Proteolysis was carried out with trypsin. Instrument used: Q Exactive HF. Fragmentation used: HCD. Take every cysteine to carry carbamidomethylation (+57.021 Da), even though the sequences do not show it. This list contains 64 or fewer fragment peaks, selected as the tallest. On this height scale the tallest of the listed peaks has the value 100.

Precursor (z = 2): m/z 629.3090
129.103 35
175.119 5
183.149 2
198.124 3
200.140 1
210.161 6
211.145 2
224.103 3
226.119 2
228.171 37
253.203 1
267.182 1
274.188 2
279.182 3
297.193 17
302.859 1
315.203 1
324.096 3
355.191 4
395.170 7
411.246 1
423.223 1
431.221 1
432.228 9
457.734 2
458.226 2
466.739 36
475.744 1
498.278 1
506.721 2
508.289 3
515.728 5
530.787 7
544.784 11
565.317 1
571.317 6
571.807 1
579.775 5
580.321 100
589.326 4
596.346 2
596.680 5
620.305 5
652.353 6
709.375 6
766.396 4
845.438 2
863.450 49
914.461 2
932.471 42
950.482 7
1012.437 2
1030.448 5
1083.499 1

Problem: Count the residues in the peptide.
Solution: A total of 12 residues.

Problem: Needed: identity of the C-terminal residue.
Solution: R (arginine).

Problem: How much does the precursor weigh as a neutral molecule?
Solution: 1256.603 Da, where the mass equals 2 times (m/z − 1.00728).

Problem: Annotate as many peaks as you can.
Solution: 175.119 -> y(1); 274.188 -> y(2); 411.246 -> y(3); 498.278 -> y(4); 652.353 -> y(6); 709.375 -> y(7); 355.191 -> y(7)++; 766.396 -> y(8); 863.450 -> y(9); 432.228 -> y(9)++; 1030.448 -> y(10); 515.728 -> y(10)++; 579.775 -> y(11)++; 228.171 -> b(2); 395.170 -> b(3); 1083.499 -> b(11); 845.438 -> y(9)-H2O; 423.223 -> y(9)-H2O++; 932.471 -> y(10)-H3PO4; 1012.437 -> y(10)-H2O; 466.739 -> y(10)-H3PO4++; 506.721 -> y(10)-H2O++; 530.787 -> y(11)-H3PO4++; 210.161 -> b(2)-H2O; 211.145 -> b(2)-NH3; 297.193 -> b(3)-H3PO4; 508.289 -> b(6)-H3PO4; 580.321 -> parent-H3PO4++; 620.305 -> parent-H2O++

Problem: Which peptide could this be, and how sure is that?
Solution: VKS[Phospho]PGGPGSHVR - 99%